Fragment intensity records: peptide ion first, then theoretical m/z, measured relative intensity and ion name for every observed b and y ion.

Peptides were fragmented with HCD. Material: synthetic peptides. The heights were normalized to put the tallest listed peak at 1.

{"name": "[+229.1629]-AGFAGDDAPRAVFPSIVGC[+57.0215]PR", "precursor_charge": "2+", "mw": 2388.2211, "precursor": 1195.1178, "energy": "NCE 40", "x": [763.917, 863.410, 885.461, 301.207, 934.447, 748.383, 1032.530, 175.119, 1202.635, 505.297, 272.172, 358.229, 821.430, 1131.598, 728.398, 576.334, 489.224, 844.933, 588.292, 633.356, 901.475], "ab": [1.00, 0.84, 0.53, 0.45, 0.37, 0.36, 0.33, 0.31, 0.31, 0.30, 0.29, 0.27, 0.24, 0.21, 0.19, 0.16, 0.11, 0.09, 0.08, 0.08, 0.06], "ion": ["y_14^2", "b_7", "y_8", "b_1", "b_8", "b_6", "y_9", "y_1", "y_11", "b_3", "y_2", "b_2", "y_15^2", "y_10", "y_13^2", "b_4", "y_4", "b_15^2", "y_5", "b_5", "b_16^2"]}

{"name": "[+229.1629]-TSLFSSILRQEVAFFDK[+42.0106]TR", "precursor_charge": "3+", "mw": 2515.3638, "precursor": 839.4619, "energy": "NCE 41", "x": [446.272, 175.119, 852.466, 531.334, 926.473, 1025.542, 1036.057, 831.475, 331.218, 678.402, 965.551, 418.250, 765.434, 617.871, 855.436, 905.009, 1282.643, 1154.584, 561.299, 276.167, 708.367, 746.422, 681.901], "ab": [1.00, 0.60, 0.36, 0.35, 0.31, 0.25, 0.25, 0.24, 0.21, 0.19, 0.19, 0.18, 0.15, 0.14, 0.14, 0.13, 0.12, 0.11, 0.10, 0.09, 0.09, 0.08, 0.07], "ion": ["y_3", "y_1", "b_6", "b_3", "y_7", "y_8", "b_16^2", "b_13^2", "b_1", "b_4", "b_7", "b_2", "b_5", "b_9^2", "y_6", "b_14^2", "y_10", "y_9", "y_4", "y_2", "y_5", "b_11^2", "b_10^2"]}

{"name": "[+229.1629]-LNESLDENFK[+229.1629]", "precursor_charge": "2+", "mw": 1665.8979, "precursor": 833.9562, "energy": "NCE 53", "x": [343.254, 457.297, 586.340, 376.276, 673.372, 901.483, 523.344, 637.387, 786.456, 766.430, 881.457], "ab": [1.00, 0.75, 0.48, 0.40, 0.28, 0.18, 0.16, 0.06, 0.05, 0.03, 0.02], "ion": ["b_1", "b_2", "b_3", "y_1", "b_4", "b_6", "y_2", "y_3", "b_5", "y_4", "y_5"]}

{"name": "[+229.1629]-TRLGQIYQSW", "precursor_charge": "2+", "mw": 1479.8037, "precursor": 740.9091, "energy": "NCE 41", "x": [785.483, 205.097, 393.245, 292.129, 657.424, 898.567, 449.787, 1061.630, 531.319, 595.348, 331.218, 487.319], "ab": [1.00, 0.75, 0.75, 0.61, 0.56, 0.53, 0.32, 0.32, 0.29, 0.22, 0.19, 0.10], "ion": ["b_5", "y_1", "b_5^2", "y_2", "b_4", "b_6", "b_6^2", "b_7", "b_7^2", "b_8^2", "b_1", "b_2"]}

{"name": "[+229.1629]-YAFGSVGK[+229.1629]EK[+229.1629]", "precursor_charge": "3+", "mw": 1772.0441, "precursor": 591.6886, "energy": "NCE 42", "x": [393.234, 464.271, 376.276, 690.916, 655.398, 505.318, 581.863, 611.339, 755.393, 460.302, 668.361, 919.598, 509.837, 1162.720, 553.353, 699.395, 854.461, 634.874, 431.792, 911.482, 1018.666, 1105.698, 1309.788], "ab": [1.00, 0.71, 0.64, 0.54, 0.39, 0.37, 0.37, 0.30, 0.30, 0.26, 0.19, 0.19, 0.13, 0.13, 0.12, 0.10, 0.10, 0.08, 0.07, 0.07, 0.06, 0.04, 0.04], "ion": ["b_1", "b_2", "y_1", "y_9^2", "y_8^2", "y_2", "y_7^2", "b_3", "b_5", "y_4^2", "b_4", "y_4", "y_5^2", "y_7", "y_6^2", "b_9^2", "b_6", "b_8^2", "y_3^2", "b_7", "y_5", "y_6", "y_8"]}

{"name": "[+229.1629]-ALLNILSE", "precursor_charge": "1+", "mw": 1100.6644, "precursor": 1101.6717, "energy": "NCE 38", "x": [641.418, 414.291, 301.207, 527.375, 754.502, 867.586, 235.092, 954.619], "ab": [1.00, 0.73, 0.62, 0.47, 0.21, 0.06, 0.02, 0.01], "ion": ["b_4", "b_2", "b_1", "b_3", "b_5", "b_6", "y_2", "b_7"]}

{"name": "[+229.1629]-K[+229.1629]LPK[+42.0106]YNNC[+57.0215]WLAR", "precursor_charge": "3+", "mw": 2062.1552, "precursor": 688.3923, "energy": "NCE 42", "x": [175.119, 294.218, 484.339, 587.428, 350.760, 622.892, 679.913, 1363.658, 700.512, 1096.499, 565.871, 933.436, 246.156, 705.350, 359.240, 545.319, 819.393, 399.286, 759.929, 1476.742, 1266.605], "ab": [1.00, 0.92, 0.64, 0.55, 0.45, 0.35, 0.35, 0.32, 0.26, 0.25, 0.20, 0.19, 0.18, 0.18, 0.17, 0.14, 0.13, 0.07, 0.07, 0.06, 0.05], "ion": ["y_1", "b_1^2", "b_4^2", "b_1", "b_2^2", "b_6^2", "b_7^2", "y_10", "b_2", "y_8", "b_5^2", "y_7", "y_2", "y_5", "y_3", "y_4", "y_6", "b_3^2", "b_8^2", "y_11", "y_9"]}

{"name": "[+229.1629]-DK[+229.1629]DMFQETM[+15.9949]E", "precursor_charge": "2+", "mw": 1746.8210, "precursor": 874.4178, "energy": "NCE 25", "x": [727.374, 676.850, 800.891, 817.482, 345.197, 295.096, 612.328, 396.144, 1352.692, 1223.649, 1095.591, 931.354, 548.299, 653.245, 1403.638, 948.522, 1453.740, 525.186], "ab": [1.00, 0.87, 0.85, 0.41, 0.30, 0.29, 0.26, 0.21, 0.16, 0.15, 0.12, 0.11, 0.10, 0.10, 0.08, 0.06, 0.05, 0.03], "ion": ["b_8^2", "b_7^2", "b_9^2", "b_3", "b_1", "y_2", "b_6^2", "y_3", "b_7", "b_6", "b_5", "y_7", "b_5^2", "y_5", "y_9", "b_4", "b_8", "y_4"]}